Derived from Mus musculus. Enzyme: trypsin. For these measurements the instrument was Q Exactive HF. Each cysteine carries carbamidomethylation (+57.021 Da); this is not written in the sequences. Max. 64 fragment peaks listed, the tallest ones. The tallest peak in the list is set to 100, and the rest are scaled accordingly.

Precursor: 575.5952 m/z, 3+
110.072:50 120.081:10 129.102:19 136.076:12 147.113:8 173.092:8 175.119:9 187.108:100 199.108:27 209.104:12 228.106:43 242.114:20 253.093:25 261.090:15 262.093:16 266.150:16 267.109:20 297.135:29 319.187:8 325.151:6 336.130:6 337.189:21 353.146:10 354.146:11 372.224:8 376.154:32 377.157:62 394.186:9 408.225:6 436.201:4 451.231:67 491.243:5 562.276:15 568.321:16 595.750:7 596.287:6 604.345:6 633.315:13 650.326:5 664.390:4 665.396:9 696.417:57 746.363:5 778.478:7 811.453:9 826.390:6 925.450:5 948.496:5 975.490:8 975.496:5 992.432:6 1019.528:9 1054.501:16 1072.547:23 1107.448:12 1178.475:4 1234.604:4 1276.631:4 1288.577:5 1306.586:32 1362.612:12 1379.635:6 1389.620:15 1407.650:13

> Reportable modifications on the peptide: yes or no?
No, nothing to report.

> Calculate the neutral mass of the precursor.
Result 1723.764 Da; calc: (m/z − 1.00728) × 3.

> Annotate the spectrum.
* 187.108 = y2
* 826.390 = b7
* 925.450 = b8
* 1054.501 = b9
* 596.287 = b10 2+
* 1306.586 = b11
* 319.187 = b3-H2O
* 1288.577 = b11-H2O
* 1389.620 = b12-H2O
* 110.072 = immonium H

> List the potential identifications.
KAHCLSEVEHDTMPA
Probability: 99%

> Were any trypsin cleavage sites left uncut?
Yes: after K1 (1 in all).

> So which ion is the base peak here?
The annotation at m/z 187.108 is y2, which stands for the last 2 residues (PA), charge 1+.

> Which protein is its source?
Albumin (Alb, P07724), residues 310 to 324.

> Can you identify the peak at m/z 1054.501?
Ion: b9. m/z: 1054.501. Corresponds to the first 9 residues (KAHCLSEVE), charge 1+.